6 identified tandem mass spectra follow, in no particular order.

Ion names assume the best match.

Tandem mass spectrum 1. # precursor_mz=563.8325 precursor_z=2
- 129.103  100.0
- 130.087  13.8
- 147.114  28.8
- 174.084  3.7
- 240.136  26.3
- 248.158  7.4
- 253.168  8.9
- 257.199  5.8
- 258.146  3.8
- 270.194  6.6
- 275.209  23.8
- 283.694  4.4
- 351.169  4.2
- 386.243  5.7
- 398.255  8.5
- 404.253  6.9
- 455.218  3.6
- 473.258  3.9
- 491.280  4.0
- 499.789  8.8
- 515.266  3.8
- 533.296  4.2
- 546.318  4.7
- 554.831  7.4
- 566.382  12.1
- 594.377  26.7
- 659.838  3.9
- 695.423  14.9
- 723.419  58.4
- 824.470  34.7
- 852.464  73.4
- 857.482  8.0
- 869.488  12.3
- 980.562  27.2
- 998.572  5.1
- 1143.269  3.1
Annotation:
147.114 y1 +K
275.209 y2 +K
404.253 y3 +E
533.296 y4 +E
857.482 y8
270.194 b2 +LR
398.255 b4 +GA
248.158 b5²⁺ +P
594.377 b6 +V
723.419 b7 +E
852.464 b8 +E
980.562 b9 +K
129.103 y1-H2O
130.087 y1-NH3
257.199 y2-H2O
386.243 y3-H2O
253.168 b2-NH3
566.382 a6
695.423 a7
824.470 a8
554.831 precursor-H2O²⁺
240.136 int EK-H2O
258.146 int EK
455.218 int PVEE
What it could be:
  LRGAPVEEKK (prob. 99%)
Formula: C49H87N15O15; Calculated monoisotopic mass: 1125.6506 Da; Precursor neutral mass: 1125.650 Da

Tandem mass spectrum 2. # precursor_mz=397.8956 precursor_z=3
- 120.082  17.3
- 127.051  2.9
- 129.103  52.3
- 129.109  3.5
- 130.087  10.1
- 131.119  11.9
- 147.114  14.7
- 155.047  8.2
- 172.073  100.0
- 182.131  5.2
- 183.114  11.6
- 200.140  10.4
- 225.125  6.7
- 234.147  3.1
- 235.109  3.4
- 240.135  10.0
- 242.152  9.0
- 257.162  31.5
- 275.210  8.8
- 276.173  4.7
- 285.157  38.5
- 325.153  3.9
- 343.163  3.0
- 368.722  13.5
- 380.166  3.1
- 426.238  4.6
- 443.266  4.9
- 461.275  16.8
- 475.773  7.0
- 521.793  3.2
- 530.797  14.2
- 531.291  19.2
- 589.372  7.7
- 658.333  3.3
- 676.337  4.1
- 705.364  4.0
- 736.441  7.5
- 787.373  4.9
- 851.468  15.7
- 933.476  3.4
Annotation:
147.114 y1 +K
275.210 y2 +K
461.275 y4 +GE
589.372 y5 +K
736.441 y6 +F
368.722 y6²⁺
851.468 y7 +D
426.238 y7²⁺
475.773 y8²⁺ +V
242.152 b2 +IQ
129.103 y1-H2O
130.087 y1-NH3
443.266 y4-H2O
530.797 y9-H2O²⁺
531.291 y9-NH3²⁺
225.125 b2-NH3
343.163 int QVD
120.082 imm F
What it could be:
  IQVDFKGEKK (prob. 99%)
Formula: C54H90N14O16; Calculated monoisotopic mass: 1190.6659 Da; Precursor neutral mass: 1190.665 Da

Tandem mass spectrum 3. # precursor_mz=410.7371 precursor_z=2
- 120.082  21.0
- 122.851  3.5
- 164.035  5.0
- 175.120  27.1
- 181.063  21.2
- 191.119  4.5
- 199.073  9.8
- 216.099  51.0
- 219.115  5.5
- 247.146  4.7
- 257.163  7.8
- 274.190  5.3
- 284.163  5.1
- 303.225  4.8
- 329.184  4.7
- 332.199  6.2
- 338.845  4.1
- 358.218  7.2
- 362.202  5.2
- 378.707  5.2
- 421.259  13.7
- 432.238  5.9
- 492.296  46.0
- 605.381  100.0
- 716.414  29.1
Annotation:
175.120 y1 +R
274.190 y2 +V
421.259 y3 +F
492.296 y4 +A
605.381 y5 +L
216.099 b2 +SQ
329.184 b3 +L
257.163 y2-NH3
716.414 y6-NH3
199.073 b2-NH3
191.119 int AF-CO
219.115 int AF
247.146 int FV
332.199 int LAF
120.082 imm F
What it could be:
  SQLAFVR (prob. 99%)
Formula: C37H61N11O10; Calculated monoisotopic mass: 819.4603 Da; Precursor neutral mass: 819.460 Da

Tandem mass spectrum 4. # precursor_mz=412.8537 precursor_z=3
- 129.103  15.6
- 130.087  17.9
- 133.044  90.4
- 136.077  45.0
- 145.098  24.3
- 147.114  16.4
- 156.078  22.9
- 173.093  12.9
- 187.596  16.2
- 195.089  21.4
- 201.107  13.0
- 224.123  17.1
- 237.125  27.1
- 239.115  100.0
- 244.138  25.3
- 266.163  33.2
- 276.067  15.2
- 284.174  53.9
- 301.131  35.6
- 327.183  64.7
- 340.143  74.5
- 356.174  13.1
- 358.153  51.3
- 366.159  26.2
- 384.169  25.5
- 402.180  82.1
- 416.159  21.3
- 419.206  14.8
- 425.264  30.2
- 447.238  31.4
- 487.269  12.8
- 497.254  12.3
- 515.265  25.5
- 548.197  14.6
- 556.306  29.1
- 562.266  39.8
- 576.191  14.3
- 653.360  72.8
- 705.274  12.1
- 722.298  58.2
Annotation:
147.114 y1 +K
284.174 y2 +H
447.238 y3 +Y
224.123 y3²⁺
562.266 y4 +D
722.298 y5 +C[Carbamidomethyl]
239.115 b2 +HT
402.180 b3 +Y
515.265 b4 +I
129.103 y1-H2O
130.087 y1-NH3
266.163 y2-H2O
705.274 y5-NH3
384.169 b3-H2O
497.254 b4-H2O
487.269 a4
276.067 int C[Carbamidomethyl]D
301.131 int YH
416.159 int DYH
576.191 int C[Carbamidomethyl]DYH
133.044 imm C(cam)
136.077 imm Y
What it could be:
  HTYIC[Carbamidomethyl]DYHK (prob. 99%)
Formula: C55H77N15O16S; Calculated monoisotopic mass: 1235.5393 Da; Precursor neutral mass: 1235.539 Da

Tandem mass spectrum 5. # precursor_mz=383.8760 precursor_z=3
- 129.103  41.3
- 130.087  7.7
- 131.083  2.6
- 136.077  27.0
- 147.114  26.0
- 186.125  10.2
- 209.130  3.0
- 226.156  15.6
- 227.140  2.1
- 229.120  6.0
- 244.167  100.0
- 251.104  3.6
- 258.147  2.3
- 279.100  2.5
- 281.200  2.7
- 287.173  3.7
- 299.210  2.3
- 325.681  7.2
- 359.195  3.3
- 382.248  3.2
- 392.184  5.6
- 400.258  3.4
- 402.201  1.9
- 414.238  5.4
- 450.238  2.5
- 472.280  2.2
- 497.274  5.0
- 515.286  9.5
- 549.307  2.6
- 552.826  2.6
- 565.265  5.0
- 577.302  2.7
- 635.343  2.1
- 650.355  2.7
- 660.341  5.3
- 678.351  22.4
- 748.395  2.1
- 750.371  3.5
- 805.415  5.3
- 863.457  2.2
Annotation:
147.114 y1 +K
244.167 y2 +P
359.195 y3 +D
472.280 y4 +I
635.343 y5 +Y
750.371 y6 +D
863.457 y7 +I
287.173 b3 +TGK
400.258 b4 +I
515.286 b5 +D
258.147 b5²⁺
678.351 b6 +Y
129.103 y1-H2O
130.087 y1-NH3
226.156 y2-H2O
227.140 y2-NH3
382.248 b4-H2O
497.274 b5-H2O
660.341 b6-H2O
131.083 a2
650.355 a6
186.125 int GK
229.120 int ID
251.104 int DY-CO
279.100 int DY
299.210 int GKI
392.184 int IDY
414.238 int GKID
136.077 imm Y
What it could be:
  TGKIDYIDPK (prob. 99%)
Formula: C52H84N12O17; Calculated monoisotopic mass: 1148.6077 Da; Precursor neutral mass: 1148.606 Da

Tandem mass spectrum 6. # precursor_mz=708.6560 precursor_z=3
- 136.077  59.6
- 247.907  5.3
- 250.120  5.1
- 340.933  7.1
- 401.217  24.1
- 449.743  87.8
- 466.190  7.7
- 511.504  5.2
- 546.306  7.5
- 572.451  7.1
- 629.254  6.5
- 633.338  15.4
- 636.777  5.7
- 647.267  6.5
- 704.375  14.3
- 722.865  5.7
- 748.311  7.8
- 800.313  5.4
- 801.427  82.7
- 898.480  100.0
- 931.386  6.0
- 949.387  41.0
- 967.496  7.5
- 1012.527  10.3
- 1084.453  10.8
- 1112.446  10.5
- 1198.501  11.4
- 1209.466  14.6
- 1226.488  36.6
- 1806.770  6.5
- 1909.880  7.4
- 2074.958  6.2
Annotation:
546.306 y5
633.338 y6 +S
704.375 y7 +A
801.427 y8 +P
401.217 y8²⁺
898.480 y9 +P
449.743 y9²⁺
1012.527 y10 +N
647.267 b5
748.311 b6 +T
949.387 b8 +SN
1112.446 b9 +Y
1226.488 b10 +N
629.254 b5-H2O
931.386 b8-H2O
466.190 b8-H2O²⁺
1209.466 b10-NH3
1084.453 a9
1198.501 a10
136.077 imm Y
What it could be:
  QRC[Carbamidomethyl]DSTSNYNPPASTAAQR (prob. 99%)
Formula: C84H134N30O33S; Calculated monoisotopic mass: 2122.9450 Da; Precursor neutral mass: 2122.946 Da

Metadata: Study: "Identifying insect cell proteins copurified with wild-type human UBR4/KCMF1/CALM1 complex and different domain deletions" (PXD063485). The analysed material came from Trichoplusia ni. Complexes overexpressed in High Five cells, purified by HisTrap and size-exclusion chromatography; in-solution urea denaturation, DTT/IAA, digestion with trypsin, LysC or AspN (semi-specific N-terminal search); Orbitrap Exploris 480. Sample conditions: strain: High Five cells; material: purified recombinant human UBR4/KCMF1/CALM1 complex with copurified insect proteins; extract: HisTrap affinity and size-exclusion purification. Digest: trypsin. Setup: Orbitrap Exploris 480, HCD.